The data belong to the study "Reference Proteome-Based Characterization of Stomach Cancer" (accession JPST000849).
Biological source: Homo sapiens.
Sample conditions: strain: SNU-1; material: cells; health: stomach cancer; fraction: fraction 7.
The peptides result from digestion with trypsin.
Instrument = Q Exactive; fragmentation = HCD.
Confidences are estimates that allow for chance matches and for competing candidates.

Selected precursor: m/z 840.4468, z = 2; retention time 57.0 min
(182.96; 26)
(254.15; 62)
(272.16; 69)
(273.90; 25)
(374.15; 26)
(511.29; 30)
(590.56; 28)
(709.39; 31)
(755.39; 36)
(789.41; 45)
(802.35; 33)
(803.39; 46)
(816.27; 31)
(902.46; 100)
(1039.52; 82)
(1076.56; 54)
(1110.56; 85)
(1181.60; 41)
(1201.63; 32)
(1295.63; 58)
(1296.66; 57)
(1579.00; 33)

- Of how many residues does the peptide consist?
  The peptide is 16 residues long.

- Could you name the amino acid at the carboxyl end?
  Arginine, written R.

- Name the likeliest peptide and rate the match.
  GITINAAHVEYSTAAR[+6.0201]
Probability: 0.99

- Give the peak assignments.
  - 254.15: b_3-H2O
- 272.16: b_3
- 511.29: y_5
- 755.39: y_14++
- 803.39: y_7
- 902.46: y_8
- 1039.52: y_9
- 1110.56: y_10
- 1181.60: y_11
- 1295.63: y_12

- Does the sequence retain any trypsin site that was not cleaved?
  No missed sites.

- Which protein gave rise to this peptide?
  Elongation factor Tu, mitochondrial (TUFM, P49411), residues 108 to 123.

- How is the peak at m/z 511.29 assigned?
  Peak m/z 511.29 -> y_5: the last 5 residues (STAAR), charge 1+.

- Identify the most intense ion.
  That's y_8 at m/z 902.46, in other words the last 8 residues (VEYSTAAR), charge 1+.